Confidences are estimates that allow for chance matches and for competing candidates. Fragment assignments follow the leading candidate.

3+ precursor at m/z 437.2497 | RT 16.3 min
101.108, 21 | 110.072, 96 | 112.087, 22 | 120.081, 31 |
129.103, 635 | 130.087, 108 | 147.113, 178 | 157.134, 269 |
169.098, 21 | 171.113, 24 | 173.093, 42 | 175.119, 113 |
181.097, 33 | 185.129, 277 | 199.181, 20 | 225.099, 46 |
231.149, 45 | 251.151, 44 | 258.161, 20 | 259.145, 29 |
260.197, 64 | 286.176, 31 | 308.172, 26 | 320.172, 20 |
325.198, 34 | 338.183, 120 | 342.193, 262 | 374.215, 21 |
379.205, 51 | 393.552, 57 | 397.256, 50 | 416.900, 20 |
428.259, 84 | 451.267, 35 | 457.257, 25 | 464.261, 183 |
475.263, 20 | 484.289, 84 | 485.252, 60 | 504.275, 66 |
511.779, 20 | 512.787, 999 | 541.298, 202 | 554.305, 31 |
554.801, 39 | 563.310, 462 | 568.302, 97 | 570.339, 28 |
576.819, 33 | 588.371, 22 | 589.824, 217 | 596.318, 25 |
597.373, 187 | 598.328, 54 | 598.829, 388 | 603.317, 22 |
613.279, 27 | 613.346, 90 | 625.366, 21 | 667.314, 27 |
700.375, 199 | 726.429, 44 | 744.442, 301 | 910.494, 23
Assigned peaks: 175.119 (y1), 374.215 (y3), 475.263 (y4), 603.317 (y6), 700.375 (y7), 464.261 (y9^2), 512.787 (y10^2), 342.193 (y10^3), 563.310 (y11^2), 598.829 (y12^2), 185.129 (b2), 286.176 (b3), 457.257 (y4-H2O), 910.494 (y9-NH3), 504.275 (y10-NH3^2), 554.305 (y11-H2O^2), 554.801 (y11-NH3^2), 589.824 (y12-H2O^2), 157.134 (a2), 169.098 (PA internal), 173.093 (AT internal), 325.198 (PAR internal), 112.087 (Imm-R-NH3)
Peptide matches:
1. LATPARPGATQAR (high, 99%)
Mods: none
Elemental formula: C55H96N20O17
Matched intensity: 54%
Neutral mass: 1308.727 Da
Order not fixed by the main ion series: A5-R6, G8-A9, Q11-A12
Probably mixed in: KFISHIK [z=2] - 147.113 (y1), 260.197 (y2), 397.256 (y3), 484.289 (y4), 597.373 (y5), 613.346 (b5), 726.429 (b6), 744.442 (y6)

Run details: For digestion, trypsin was used. Which instrument? Q Exactive HF-X.